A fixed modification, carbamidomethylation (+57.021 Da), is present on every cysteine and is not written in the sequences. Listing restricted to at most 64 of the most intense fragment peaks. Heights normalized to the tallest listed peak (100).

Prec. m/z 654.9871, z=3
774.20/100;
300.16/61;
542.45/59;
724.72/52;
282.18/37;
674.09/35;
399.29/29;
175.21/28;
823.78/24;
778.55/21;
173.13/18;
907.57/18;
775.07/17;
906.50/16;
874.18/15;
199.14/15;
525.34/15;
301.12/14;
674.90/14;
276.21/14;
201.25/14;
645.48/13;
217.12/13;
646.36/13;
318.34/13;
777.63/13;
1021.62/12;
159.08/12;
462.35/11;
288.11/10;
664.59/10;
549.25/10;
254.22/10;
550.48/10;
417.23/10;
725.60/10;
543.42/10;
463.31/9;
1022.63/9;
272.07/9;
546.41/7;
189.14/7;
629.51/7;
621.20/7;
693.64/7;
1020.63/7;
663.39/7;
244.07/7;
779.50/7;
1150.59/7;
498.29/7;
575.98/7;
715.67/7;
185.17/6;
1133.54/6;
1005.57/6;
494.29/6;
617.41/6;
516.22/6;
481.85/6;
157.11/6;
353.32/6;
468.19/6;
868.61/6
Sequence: DTTVVTGTTTTNNDPNRR - near certain
Chemical formula: C77H131N27O33 | Calculated monoisotopic mass: 1961.9403 Da | Precursor error: -0.4 ppm | Backbone bonds with an ion: 8 of 17 | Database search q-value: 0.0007 | Organism: Deinococcus radiodurans
Assignments: y(1) (175.21); a(2) (189.14); b(2)-H2O (199.14); b(2) (217.12); b(3)-H2O (300.16); b(3) (318.34); b(4)-H2O (399.29); b(4) (417.23); b(5)-H2O (498.29); b(5) (516.22); y(4)-NH3 (525.34); y(4) (542.45); y(4) M+1 (543.42); b(6) (617.41); y(11) 2+ (645.48); y(12) 2+ (674.09); y(13) 2+ (724.72); y(14) 2+ (774.20); y(15) 2+ (823.78); y(16) 2+ (874.18)

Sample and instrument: The sample was digested using trypsin. MS2 fragmentation method: HCD. Fragments were measured at unit resolution, so match them within 0.5 m/z.